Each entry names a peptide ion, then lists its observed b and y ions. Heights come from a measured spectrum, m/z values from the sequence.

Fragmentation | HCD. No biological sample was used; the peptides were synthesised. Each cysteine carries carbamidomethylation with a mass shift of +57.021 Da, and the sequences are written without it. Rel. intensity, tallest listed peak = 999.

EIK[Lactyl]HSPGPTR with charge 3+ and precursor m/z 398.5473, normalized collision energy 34
175.119 / 471 (y1+)
187.113 / 195 (y3++)
264.150 / 277 (y5++)
276.167 / 256 (y2+)
307.666 / 68 (y6++)
373.219 / 955 (y3+)
376.196 / 45 (y7++)
430.241 / 990 (y4+)
476.254 / 47 (y8++)
510.261 / 121 (b9++)
527.294 / 999 (y5+)
614.326 / 433 (y6+)
751.385 / 109 (y7+)

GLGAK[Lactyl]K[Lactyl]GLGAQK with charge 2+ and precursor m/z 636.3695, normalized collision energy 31
147.113 / 139 (y1+)
171.113 / 120 (b2+)
228.134 / 999 (b3+)
275.171 / 27 (y2+)
299.171 / 40 (b4+)
346.208 / 61 (y3+)
403.230 / 110 (y4+)
463.769 / 5 (b9++)
487.287 / 53 (y8++)
499.287 / 33 (b5+)
516.314 / 49 (y5+)
522.806 / 7 (y9++)
551.317 / 34 (y10++)
573.336 / 246 (y6+)
607.859 / 17 (y11++)
699.404 / 33 (b6+)
756.425 / 21 (b7+)
773.452 / 201 (y7+)
926.531 / 2 (b9+)
973.568 / 53 (y8+)
997.568 / 7 (b10+)
1044.605 / 48 (y9+)
1101.626 / 109 (y10+)
1125.626 / 3 (b11+)

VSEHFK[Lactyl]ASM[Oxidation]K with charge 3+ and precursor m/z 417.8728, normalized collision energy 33
147.113 / 999 (y1+)
294.148 / 370 (y2+)
381.180 / 735 (y3+)
452.217 / 639 (y4+)
468.734 / 737 (y7++)
576.771 / 517 (y9++)
652.333 / 691 (y5+)
799.402 / 988 (y6+)

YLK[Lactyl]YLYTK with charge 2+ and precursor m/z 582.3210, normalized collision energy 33
147.113 / 224 (y1+)
248.160 / 324 (y2+)
277.155 / 281 (b2+)
411.224 / 450 (y3+)
444.247 / 80 (y6++)
477.271 / 746 (b3+)
500.789 / 72 (y7++)
524.308 / 322 (y4+)
640.334 / 119 (b4+)
687.371 / 552 (y5+)
753.418 / 67 (b5+)
887.487 / 999 (y6+)
1000.571 / 295 (y7+)

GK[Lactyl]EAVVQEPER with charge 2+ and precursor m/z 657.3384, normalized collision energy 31
175.119 / 165 (y1+)
258.145 / 999 (b2+)
304.162 / 15 (y2+)
379.196 / 16 (y6++)
387.187 / 447 (b3+)
401.214 / 373 (y3+)
458.225 / 244 (b4+)
528.770 / 2 (y9++)
530.257 / 223 (y4+)
557.293 / 137 (b5+)
628.828 / 15 (y10++)
656.361 / 75 (b6+)
658.315 / 575 (y5+)
757.384 / 757 (y6+)
784.420 / 13 (b7+)
856.452 / 434 (y7+)
913.463 / 18 (b8+)
927.489 / 621 (y8+)
1056.532 / 690 (y9+)

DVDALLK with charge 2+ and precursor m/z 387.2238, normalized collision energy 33
147.113 / 804 (y1+)
215.103 / 274 (b2+)
260.197 / 999 (y2+)
330.130 / 67 (b3+)
373.281 / 243 (y3+)
444.318 / 260 (y4+)
559.345 / 953 (y5+)
658.413 / 44 (y6+)

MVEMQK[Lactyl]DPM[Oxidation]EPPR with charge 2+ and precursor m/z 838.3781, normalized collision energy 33
175.119 / 999 (y1+)
231.116 / 246 (b2+)
272.172 / 176 (y2+)
360.159 / 324 (b3+)
369.224 / 474 (y3+)
742.355 / 567 (y6+)
1057.498 / 220 (y8+)

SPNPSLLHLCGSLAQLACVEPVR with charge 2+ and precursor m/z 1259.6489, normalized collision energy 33
175.119 / 304 (y1+)
185.092 / 218 (b2+)
299.135 / 185 (b3+)
371.240 / 438 (y3+)
396.188 / 123 (b4+)
483.220 / 114 (b5+)
500.283 / 161 (y4+)
596.304 / 181 (b6+)
709.388 / 294 (b7+)
759.382 / 122 (y6+)
830.419 / 236 (y7+)
846.447 / 269 (b8+)
905.459 / 279 (y16++)
943.503 / 187 (y8+)
959.531 / 263 (b9+)
1071.562 / 152 (y9+)
1110.585 / 510 (y20++)
1142.599 / 351 (y10+)
1255.683 / 136 (y11+)
1342.715 / 115 (y12+)
1399.736 / 515 (y13+)
1559.767 / 999 (y14+)
1672.851 / 694 (y15+)
1809.910 / 666 (y16+)
1922.994 / 213 (y17+)

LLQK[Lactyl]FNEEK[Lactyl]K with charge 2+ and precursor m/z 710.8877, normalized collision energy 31
147.113 / 626 (y1+)
227.175 / 629 (b2+)
347.229 / 367 (y2+)
355.234 / 272 (b3+)
433.716 / 36 (y6++)
476.271 / 274 (y3+)
533.774 / 22 (y7++)
555.350 / 142 (b4+)
597.804 / 57 (y8++)
605.314 / 130 (y4+)
719.357 / 435 (y5+)
816.461 / 27 (b6+)
866.425 / 999 (y6+)
945.504 / 78 (b7+)
1066.542 / 727 (y7+)
1074.547 / 41 (b8+)
1194.600 / 302 (y8+)
1307.684 / 11 (y9+)

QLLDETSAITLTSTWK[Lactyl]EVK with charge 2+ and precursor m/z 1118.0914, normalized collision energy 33
147.113 / 310 (y1+)
242.150 / 546 (b2+)
246.181 / 124 (y2+)
355.234 / 298 (b3+)
375.224 / 109 (y3+)
470.261 / 121 (b4+)
575.340 / 398 (y4+)
599.304 / 84 (b5+)
761.419 / 357 (y5+)
858.420 / 74 (b8+)
862.467 / 146 (y6+)
883.465 / 80 (y15++)
949.499 / 318 (y7+)
1050.547 / 639 (y8+)
1163.631 / 440 (y9+)
1264.678 / 999 (y10+)
1377.762 / 411 (y11+)
1448.800 / 275 (y12+)
1535.832 / 300 (y13+)
1636.879 / 231 (y14+)
1765.922 / 121 (y15+)
1880.949 / 183 (y16+)

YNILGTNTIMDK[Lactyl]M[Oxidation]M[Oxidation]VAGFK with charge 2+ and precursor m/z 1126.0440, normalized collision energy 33
147.113 / 79 (y1+)
278.114 / 999 (b2+)
294.181 / 28 (y2+)
351.203 / 102 (y3+)
391.198 / 265 (b3+)
422.240 / 128 (y4+)
504.282 / 18 (b4+)
521.308 / 39 (y5+)
662.351 / 17 (b6+)
668.344 / 40 (y6+)
815.379 / 42 (y7+)
1015.495 / 44 (y8+)
1130.522 / 61 (y9+)
1261.562 / 135 (y10+)
1374.647 / 40 (y11+)
1589.737 / 27 (y13+)
1730.780 / 21 (b14+)
1747.806 / 42 (y15+)